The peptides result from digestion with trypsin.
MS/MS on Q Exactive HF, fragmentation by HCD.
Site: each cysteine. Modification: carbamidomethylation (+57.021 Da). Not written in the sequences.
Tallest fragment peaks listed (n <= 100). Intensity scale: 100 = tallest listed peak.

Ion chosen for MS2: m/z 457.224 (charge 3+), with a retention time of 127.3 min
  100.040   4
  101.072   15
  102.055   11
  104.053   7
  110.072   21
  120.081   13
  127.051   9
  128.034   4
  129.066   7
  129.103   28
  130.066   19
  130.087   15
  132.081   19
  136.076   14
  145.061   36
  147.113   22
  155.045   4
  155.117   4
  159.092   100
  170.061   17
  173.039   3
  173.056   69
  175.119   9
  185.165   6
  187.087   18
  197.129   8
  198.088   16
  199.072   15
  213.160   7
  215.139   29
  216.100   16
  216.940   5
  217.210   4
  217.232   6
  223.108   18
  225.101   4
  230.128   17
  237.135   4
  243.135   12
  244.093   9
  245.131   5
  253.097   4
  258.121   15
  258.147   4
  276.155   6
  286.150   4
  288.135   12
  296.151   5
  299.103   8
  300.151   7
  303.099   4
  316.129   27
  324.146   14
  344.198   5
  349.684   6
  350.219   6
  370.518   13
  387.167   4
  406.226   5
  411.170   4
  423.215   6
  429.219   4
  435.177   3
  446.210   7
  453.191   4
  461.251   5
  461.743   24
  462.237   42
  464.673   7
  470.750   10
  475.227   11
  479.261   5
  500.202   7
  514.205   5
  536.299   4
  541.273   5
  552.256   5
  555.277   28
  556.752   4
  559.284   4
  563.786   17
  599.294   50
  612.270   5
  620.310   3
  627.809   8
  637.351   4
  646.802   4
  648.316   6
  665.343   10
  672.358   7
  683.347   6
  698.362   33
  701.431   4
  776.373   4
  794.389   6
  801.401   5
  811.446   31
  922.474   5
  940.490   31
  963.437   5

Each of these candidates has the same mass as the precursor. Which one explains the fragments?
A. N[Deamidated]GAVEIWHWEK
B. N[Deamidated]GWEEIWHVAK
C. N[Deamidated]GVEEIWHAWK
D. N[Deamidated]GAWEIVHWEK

D, i.e. N[Deamidated]GAWEIVHWEK.

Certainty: 98%
Fragment assignments:
m/z 101.072: internal-GA-CO
m/z 102.055: E immonium
m/z 110.072: H immonium
m/z 129.066: internal-GA
m/z 129.103: y1-H2O
m/z 130.066: y2-NH3²⁺
m/z 130.087: y1-NH3
m/z 145.061: a2
m/z 147.113: y1
m/z 155.045: b2-H2O
m/z 159.092: W immonium
m/z 173.056: b2
m/z 185.165: internal-IV-CO
m/z 213.160: internal-IV
m/z 215.139: internal-EI-CO
m/z 216.100: a3
m/z 223.108: y3-NH3²⁺
m/z 230.128: internal-AW-CO
m/z 237.135: internal-VH
m/z 243.135: internal-EI
m/z 244.093: b3
m/z 258.121: internal-AW
m/z 258.147: y2-H2O
m/z 276.155: y2
m/z 288.135: internal-WE-CO
m/z 296.151: internal-HW-CO
m/z 300.151: y4²⁺
m/z 316.129: internal-WE
m/z 324.146: internal-HW
m/z 349.684: y5²⁺
m/z 350.219: internal-IVH
m/z 387.167: internal-AWE
m/z 406.226: y6²⁺
m/z 423.215: internal-VHW
m/z 435.177: internal-HWE-H2O
m/z 446.210: b8-NH3²⁺
m/z 453.191: internal-HWE
m/z 461.743: y7-H2O²⁺
m/z 462.237: y3
m/z 470.750: y7²⁺
m/z 479.261: internal-EIVH
m/z 536.299: internal-IVHW
m/z 552.256: internal-VHWE
m/z 555.277: y8-NH3²⁺
m/z 563.786: y8²⁺
m/z 599.294: y4
m/z 612.270: b10²⁺
m/z 627.809: y10²⁺
m/z 698.362: y5
m/z 811.446: y6
m/z 922.474: y7-H2O
m/z 940.490: y7